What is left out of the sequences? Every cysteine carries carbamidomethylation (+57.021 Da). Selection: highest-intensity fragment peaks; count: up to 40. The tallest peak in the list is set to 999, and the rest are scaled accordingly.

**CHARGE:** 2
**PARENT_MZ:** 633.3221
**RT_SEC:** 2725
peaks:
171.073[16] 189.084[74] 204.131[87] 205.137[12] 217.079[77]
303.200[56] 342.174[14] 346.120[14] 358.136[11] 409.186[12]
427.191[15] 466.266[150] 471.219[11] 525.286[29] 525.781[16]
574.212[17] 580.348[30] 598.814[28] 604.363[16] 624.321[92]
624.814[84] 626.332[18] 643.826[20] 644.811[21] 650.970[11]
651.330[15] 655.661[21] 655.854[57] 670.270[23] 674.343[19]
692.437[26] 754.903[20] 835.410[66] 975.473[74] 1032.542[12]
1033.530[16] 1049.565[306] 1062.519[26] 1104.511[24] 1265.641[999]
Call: SEENNIIYVGK [confident, 99%]
Modified residues: none; Monoisotopic mass: 1264.6299 Da; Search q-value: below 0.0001; Measured neutral mass: 1264.630 Da; Stretches of unproven order: S1-E2, G10-K11
Annotation:
mz,ion
204.13,y2
303.20,y3
466.27,y4
692.44,y6
1049.57,y9
525.29,y9^2+
217.08,b2
346.12,b3
574.21,b5
1062.52,b9
1032.54,y9-NH3
670.27,b6-NH3
189.08,a2
624.32,precursor-H2O^2+
624.81,precursor-NH3^2+
1265.64,precursor
358.14,int. ENN
471.22,int. ENNI
205.14,y2 iso1

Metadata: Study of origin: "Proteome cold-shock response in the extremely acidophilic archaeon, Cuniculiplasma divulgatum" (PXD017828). The specimen is from Cuniculiplasma divulgatum. The digestion used trypsin.